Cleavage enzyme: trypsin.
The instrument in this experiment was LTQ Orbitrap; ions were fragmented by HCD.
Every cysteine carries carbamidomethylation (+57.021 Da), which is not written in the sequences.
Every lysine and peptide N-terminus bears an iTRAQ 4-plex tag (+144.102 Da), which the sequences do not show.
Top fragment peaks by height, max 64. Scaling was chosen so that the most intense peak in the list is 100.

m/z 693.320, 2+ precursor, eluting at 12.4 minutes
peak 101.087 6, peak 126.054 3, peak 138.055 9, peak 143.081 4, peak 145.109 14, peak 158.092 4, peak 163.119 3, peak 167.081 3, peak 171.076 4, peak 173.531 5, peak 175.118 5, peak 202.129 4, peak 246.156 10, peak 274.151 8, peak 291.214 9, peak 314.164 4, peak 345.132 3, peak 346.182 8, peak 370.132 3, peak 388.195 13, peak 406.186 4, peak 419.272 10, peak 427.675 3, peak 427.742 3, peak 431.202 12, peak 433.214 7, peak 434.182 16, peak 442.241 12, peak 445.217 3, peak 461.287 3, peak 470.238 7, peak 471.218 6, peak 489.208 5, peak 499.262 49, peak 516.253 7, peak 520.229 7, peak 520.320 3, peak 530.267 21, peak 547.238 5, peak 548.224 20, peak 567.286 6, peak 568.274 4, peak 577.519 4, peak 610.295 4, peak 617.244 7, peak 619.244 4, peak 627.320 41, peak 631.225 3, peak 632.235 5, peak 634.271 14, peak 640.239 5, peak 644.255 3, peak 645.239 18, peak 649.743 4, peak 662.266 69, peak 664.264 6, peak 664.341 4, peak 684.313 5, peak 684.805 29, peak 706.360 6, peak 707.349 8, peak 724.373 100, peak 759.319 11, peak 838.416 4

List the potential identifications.
ECNNPPPSGGGR
Certainty: very strong, 99%

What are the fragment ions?
175.118 -> y1+ +R | 346.182 -> y4+ +GGG | 433.214 -> y5+ +S | 530.267 -> y6+ +P | 627.320 -> y7+ +P | 314.164 -> y7++ | 724.373 -> y8+ +P | 838.416 -> y9+ +N | 274.151 -> b1+ +E | 434.182 -> b2+ +C | 548.224 -> b3+ +N | 662.266 -> b4+ +N | 759.319 -> b5+ +P | 158.092 -> y1-NH3+ | 610.295 -> y7-NH3+ | 706.360 -> y8-H2O+ | 707.349 -> y8-NH3+ | 644.255 -> b4-H2O+ | 645.239 -> b4-NH3+ | 246.156 -> a1+ | 406.186 -> a2+ | 520.229 -> a3+ | 634.271 -> a4+ | 684.313 -> parent-H2O++ | 684.805 -> parent-NH3++ | 145.109 -> tag ion

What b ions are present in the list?
b1, b2, b3, b4 and b5.

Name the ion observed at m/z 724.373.
At m/z 724.373: y8+, corresponding to the last 8 residues (PPPSGGGR), charge 1+.

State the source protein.
Complement component C7 (C7, P10643), residues 522 to 533.